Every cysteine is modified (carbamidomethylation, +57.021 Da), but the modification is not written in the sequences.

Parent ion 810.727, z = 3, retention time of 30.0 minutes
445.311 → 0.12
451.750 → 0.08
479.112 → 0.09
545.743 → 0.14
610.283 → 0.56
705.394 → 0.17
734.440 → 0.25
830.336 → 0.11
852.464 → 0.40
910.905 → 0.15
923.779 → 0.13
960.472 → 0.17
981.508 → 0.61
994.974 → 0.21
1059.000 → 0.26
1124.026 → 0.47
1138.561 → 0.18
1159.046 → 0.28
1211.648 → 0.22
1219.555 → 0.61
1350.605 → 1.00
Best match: LAEQAERYEEMVEFMEKVAK (90%)
Mods: none | Molecular formula: C106H168N26O35S2 | Explained intensity: 68% | Bond coverage: 9 of 19 | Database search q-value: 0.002 | Order not fixed by the main ion series: A2-E3, A5-E10, M15-E16, K17-K20
Peak assignments: {"445.31": "y(4)", "610.28": "b(10)++", "705.39": "y(6)", "852.46": "y(7)", "981.51": "y(8)", "994.97": "y(16)++", "1059.00": "y(17)++", "1159.05": "y(19)++", "1219.56": "b(10)", "1350.61": "b(11)"}

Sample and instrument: Origin (species): Arabidopsis thaliana. Sample details: material: rosette leaf, StrepTactin affinity eluate. Digestion was done with trypsin. Instrument: Q Exactive.